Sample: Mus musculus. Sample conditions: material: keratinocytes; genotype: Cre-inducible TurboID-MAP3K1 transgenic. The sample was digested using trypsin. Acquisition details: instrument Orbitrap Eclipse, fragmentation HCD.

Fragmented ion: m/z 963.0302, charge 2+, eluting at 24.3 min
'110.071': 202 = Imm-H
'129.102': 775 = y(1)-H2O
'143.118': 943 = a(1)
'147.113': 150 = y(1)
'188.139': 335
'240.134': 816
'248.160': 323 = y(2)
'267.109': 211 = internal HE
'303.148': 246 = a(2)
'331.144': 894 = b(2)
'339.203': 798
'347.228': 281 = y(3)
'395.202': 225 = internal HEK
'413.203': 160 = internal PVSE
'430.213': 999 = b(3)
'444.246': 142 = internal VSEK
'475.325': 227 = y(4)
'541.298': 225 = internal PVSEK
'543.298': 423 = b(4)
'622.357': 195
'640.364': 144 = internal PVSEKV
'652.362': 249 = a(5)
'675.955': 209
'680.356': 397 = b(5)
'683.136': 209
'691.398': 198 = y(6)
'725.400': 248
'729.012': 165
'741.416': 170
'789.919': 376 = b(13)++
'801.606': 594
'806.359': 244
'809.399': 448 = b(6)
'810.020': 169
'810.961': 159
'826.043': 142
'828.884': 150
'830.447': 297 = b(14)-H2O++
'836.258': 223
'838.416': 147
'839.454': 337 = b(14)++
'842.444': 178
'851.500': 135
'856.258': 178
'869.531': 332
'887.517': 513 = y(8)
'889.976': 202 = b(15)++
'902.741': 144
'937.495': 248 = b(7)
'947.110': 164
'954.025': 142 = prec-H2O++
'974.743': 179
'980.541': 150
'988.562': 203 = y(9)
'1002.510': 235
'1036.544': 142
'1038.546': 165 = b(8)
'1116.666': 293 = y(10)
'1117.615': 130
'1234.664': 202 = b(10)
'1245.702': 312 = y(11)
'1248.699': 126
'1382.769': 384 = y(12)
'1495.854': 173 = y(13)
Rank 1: [Carbamidomethyl]-LC[Carbamidomethyl]VLHEKTPVSEKVTK
Estimated probability: 90%
Next best: -
Mods: carbamidomethylation on the N-terminus and carbamidomethylation on C2; Chemical formula: C84H145N23O26S; Monoisotopic mass: 1924.0452 Da; Mass error: +0.3 ppm; Intensity explained: 62%; Backbone bonds with an ion: 12 of 15; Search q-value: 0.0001; Source protein: Albumin (ALB, P02769); Measured neutral mass: 1924.046 Da; Order not fixed by the main ion series: L1-C2, P9-V10, S11-E12